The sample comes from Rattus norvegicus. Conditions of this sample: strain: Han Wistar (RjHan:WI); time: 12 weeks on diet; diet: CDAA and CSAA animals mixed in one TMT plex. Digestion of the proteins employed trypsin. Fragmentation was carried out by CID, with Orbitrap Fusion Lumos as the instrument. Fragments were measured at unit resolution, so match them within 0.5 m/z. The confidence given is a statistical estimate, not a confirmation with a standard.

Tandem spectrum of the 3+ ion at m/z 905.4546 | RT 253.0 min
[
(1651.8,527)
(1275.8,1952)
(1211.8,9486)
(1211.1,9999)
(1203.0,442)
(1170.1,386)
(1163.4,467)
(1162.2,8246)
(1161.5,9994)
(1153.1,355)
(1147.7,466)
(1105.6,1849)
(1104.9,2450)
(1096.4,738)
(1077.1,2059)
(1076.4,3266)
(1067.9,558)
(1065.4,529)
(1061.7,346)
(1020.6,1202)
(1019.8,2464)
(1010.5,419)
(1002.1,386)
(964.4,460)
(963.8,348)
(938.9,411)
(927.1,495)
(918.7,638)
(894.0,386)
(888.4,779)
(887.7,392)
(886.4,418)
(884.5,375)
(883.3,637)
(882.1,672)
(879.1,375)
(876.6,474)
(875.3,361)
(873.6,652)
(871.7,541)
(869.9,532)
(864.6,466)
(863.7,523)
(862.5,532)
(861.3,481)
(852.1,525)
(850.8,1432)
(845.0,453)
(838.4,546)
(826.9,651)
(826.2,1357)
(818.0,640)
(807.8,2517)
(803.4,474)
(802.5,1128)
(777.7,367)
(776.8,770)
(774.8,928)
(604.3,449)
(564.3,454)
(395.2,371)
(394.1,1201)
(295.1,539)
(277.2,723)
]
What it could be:
1) (tmt)-VFQPTPC(cam)SEEFVTTNALGLVEF 90%
Molecular formula: C121[13C]4H189N26[15N]O38S
Cleavages seen: 11 of 21
Protein match: Bile acid-CoA:amino acid N-acyltransferase (Baat, Q63276)
Termini: one end was not made by the enzyme
Marked peaks: y_2 +EF at 295.1, y_3 +V at 394.1, y_5 +GL at 564.3, y_8 +NAL at 862.5, b_3 +(tmt)-VFQ at 604.3, b_5 +PT at 802.5, b_9 at 1275.8, b_12^2 +EFV at 826.2, b_13^2 +T at 876.6, b_14^2 +T at 927.1, b_16^2 +NA at 1019.8, b_17^2 +L at 1076.4, b_18^2 +G at 1104.9, b_19^2 +L at 1161.5, b_20^2 +V at 1211.1, y_2-H2O at 277.2, b_16-H2O^2 at 1010.5, y_3+i at 395.2, b_5+i at 803.4